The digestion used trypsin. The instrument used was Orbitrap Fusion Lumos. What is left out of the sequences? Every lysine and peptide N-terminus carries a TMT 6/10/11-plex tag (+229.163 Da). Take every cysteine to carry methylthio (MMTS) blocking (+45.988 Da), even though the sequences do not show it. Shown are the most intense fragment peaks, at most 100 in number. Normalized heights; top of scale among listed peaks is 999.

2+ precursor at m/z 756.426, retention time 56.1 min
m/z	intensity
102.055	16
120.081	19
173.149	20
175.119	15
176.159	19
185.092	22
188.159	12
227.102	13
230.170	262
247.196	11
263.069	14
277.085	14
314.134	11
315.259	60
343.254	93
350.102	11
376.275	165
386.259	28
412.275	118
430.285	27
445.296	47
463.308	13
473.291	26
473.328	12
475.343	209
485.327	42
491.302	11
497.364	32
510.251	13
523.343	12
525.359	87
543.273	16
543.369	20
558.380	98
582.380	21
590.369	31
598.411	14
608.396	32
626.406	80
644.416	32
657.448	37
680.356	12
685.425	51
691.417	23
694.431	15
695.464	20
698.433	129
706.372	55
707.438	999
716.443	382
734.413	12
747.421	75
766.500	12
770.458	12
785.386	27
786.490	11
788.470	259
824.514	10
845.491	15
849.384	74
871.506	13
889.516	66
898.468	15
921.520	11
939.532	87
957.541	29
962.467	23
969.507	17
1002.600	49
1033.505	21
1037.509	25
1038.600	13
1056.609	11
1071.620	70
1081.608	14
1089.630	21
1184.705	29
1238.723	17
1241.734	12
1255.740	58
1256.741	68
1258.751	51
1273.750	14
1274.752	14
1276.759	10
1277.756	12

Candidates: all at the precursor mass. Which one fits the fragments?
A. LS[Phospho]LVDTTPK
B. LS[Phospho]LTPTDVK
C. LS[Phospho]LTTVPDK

Select B (LS[Phospho]LTPTDVK). Matched fragment ions of the b and y series: 6 for A, 10 for B and 7 for C.

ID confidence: almost certain
Interpreted peaks: 376.275 = y1 | 475.343 = y2 | 590.369 = y3 | 691.417 = y4 | 788.470 = y5 | 889.516 = y6 | 1002.600 = y7 | 343.254 = b1 | 510.251 = b2 | 1037.509 = b7 | 770.458 = y5-H2O | 871.506 = y6-H2O | 1071.620 = y8-H3PO4 | 412.275 = b2-H3PO4 | 525.359 = b3-H3PO4 | 626.406 = b4-H3PO4 | 706.372 = b4-H2O | 939.532 = b7-H3PO4 | 1038.600 = b8-H3PO4 | 315.259 = a1 | 707.438 = parent-H3PO4++ | 747.421 = parent-H2O++ | 314.134 = int PTD | 230.170 = cleaved tag